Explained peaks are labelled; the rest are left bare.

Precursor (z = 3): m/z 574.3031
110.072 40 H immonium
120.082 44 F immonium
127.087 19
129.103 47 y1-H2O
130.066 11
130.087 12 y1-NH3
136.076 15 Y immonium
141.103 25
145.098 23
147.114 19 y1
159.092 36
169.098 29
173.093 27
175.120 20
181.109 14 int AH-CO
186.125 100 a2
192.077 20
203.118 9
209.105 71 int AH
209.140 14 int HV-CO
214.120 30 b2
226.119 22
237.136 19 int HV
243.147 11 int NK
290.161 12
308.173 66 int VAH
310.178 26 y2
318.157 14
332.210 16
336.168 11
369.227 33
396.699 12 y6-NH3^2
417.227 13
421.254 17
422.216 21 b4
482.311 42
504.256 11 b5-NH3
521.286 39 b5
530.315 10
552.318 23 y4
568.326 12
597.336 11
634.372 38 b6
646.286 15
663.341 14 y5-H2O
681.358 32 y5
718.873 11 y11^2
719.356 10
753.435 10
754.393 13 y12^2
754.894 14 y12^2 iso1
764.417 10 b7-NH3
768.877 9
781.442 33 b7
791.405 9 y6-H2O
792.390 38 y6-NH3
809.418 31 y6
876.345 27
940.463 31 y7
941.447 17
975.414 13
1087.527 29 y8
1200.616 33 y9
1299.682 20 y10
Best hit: NVAHVLFMQENKYK (99%)
Modified residues: none
Elemental formula: C78H121N21O21S
Calculated monoisotopic mass: 1719.8767 Da
Error: +6.3 ppm
Intensity explained: 65%
Bonds covered: 11 of 13

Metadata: Organism: Homo sapiens. Spectra were acquired by HCD fragmentation.